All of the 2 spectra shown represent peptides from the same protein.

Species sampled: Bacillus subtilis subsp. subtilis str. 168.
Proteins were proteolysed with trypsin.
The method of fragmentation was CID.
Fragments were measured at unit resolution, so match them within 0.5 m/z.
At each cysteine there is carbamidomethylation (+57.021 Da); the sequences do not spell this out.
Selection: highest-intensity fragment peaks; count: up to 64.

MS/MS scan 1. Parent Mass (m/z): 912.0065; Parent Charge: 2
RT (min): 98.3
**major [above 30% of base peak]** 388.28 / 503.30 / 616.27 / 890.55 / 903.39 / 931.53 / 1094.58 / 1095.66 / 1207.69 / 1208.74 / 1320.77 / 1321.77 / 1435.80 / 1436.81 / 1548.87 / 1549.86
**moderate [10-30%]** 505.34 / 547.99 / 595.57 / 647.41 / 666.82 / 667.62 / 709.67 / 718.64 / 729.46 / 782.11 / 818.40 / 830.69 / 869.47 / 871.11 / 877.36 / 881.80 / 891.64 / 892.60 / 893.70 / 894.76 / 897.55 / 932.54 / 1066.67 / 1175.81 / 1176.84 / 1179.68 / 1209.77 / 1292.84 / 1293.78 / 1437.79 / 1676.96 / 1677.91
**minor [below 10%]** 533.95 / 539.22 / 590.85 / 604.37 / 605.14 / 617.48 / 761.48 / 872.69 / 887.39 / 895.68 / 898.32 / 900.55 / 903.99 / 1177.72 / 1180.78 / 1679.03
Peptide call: IFTERNGIYIIDLQK - 0.99
Peaks accounted for:
388.28 → y3
503.30 → y4
616.27 → y5
729.46 → y6
892.60 → y7
1176.84 → y10
666.82 → y11 2+
782.11 → y13 2+
647.41 → b5
761.48 → b6
818.40 → b7
931.53 → b8
1094.58 → b9
547.99 → b9 2+
1207.69 → b10
604.37 → b10 2+
1320.77 → b11
1435.80 → b12
718.64 → b12 2+
1548.87 → b13
1676.96 → b14
1179.68 → a10
903.39 → p-H2O 2+
893.70 → y7 isotope
932.54 → b8 isotope
1095.66 → b9 isotope
1177.72 → y10 isotope
1208.74 → b10 isotope
1321.77 → b11 isotope
1436.81 → b12 isotope
1549.86 → b13 isotope
1677.91 → b14 isotope

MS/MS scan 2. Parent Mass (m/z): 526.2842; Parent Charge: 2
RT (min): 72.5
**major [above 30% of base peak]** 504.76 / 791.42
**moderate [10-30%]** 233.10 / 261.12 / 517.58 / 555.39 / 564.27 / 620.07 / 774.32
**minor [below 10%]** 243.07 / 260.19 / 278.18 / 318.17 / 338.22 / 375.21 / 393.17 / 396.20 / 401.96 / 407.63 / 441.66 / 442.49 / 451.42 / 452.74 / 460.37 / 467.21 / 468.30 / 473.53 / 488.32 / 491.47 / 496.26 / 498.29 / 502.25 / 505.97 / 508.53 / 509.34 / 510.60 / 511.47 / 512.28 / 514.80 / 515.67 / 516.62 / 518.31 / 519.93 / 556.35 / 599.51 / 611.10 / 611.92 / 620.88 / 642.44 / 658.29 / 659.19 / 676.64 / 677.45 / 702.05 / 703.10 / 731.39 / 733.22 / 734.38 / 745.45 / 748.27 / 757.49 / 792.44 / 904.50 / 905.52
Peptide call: FLGGIK[Carbamyl]DMK - 0.90
Peaks accounted for:
278.18 → y2
393.17 → y3
564.27 → y4
677.45 → y5
734.38 → y6
791.42 → y7
452.74 → y8 2+
261.12 → b2
318.17 → b3
488.32 → b5
774.32 → b7
642.44 → b6-NH3
233.10 → a2
460.37 → a5
517.58 → p-H2O 2+
792.44 → y7 isotope

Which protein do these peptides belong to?
Small ribosomal subunit protein uS2 (rpsB, P21464).

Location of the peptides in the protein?
IFTERNGIYIIDLQK (31-45), FLGGIKDMK (147-155).

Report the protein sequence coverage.
They cover 24 of 246 residues (10%).